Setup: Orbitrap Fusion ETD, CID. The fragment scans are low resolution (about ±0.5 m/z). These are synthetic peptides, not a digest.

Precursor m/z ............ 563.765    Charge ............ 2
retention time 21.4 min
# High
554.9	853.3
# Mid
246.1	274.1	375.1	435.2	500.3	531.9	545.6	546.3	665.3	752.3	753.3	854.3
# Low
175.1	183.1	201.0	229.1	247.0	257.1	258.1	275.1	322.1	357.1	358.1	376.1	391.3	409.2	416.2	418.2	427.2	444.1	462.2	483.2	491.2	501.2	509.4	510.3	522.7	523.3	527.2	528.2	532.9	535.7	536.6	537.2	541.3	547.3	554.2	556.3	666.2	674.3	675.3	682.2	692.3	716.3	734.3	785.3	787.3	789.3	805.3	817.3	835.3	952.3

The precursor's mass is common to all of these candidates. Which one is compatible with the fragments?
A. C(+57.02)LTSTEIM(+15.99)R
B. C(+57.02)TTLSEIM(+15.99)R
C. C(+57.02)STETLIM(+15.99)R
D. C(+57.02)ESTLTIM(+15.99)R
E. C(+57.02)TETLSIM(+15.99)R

The answer is A, C(+57.02)LTSTEIM(+15.99)R. Matching b and y ions: 13 for A, 6 for B, 7 for C, 8 for D and 8 for E.

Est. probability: 0.99
Peak assignments:
a2 246.1
b2 274.1
y2 322.1
b3-NH3 358.1
b3 375.1
b3 isotope 376.1
y3 435.2
b4-H2O 444.1
b4 462.2
y4-H2O 546.3
y4-H2O isotope 547.3
prec-H2O(2+) 554.9
y5 665.3
y5 isotope 666.2
b6 692.3
y6 752.3
y6 isotope 753.3
y7-H2O 835.3
y7 853.3
y7 isotope 854.3